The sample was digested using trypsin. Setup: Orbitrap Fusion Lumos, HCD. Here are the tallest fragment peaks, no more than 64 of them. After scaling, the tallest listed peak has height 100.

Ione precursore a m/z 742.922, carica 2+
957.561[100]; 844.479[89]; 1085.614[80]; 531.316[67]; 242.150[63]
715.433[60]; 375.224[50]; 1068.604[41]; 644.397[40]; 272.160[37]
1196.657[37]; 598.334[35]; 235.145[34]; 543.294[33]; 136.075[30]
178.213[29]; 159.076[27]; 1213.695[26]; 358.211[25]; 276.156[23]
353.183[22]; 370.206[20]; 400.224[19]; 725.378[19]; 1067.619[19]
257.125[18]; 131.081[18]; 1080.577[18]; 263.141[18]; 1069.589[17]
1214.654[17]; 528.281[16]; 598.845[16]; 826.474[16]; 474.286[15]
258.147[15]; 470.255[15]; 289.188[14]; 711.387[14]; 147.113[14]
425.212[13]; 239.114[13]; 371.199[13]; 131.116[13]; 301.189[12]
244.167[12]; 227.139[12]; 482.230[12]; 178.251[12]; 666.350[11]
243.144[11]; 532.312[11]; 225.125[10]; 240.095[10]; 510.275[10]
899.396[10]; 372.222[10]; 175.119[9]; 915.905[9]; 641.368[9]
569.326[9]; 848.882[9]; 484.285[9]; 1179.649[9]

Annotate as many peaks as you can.
- 147.113: y1 +K
- 276.156: y2 +E
- 375.224: y3 +V
- 474.286: y4 +V
- 531.316: y5 +G
- 644.397: y6 +L
- 715.433: y7 +A
- 844.479: y8 +E
- 957.561: y9 +L
- 1085.614: y10 +Q
- 1213.695: y11 +Q
- 159.076: b2 +SA
- 272.160: b3 +L
- 400.224: b4 +Q
- 528.281: b5 +Q
- 641.368: b6 +L
- 258.147: y2-H2O
- 826.474: y8-H2O
- 1067.619: y10-H2O
- 1068.604: y10-NH3
- 1196.657: y11-NH3
- 598.334: y11-H2O^2
- 510.275: b5-H2O
- 131.081: a2
- 244.167: a3
- 372.222: a4
- 242.150: int(LQ)
- 257.125: int(QQ)
- 370.206: int(LQQ)

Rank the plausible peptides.
SALQQLEALGVVEK
Reliability: 0.99

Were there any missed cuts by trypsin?
No missed cleavages.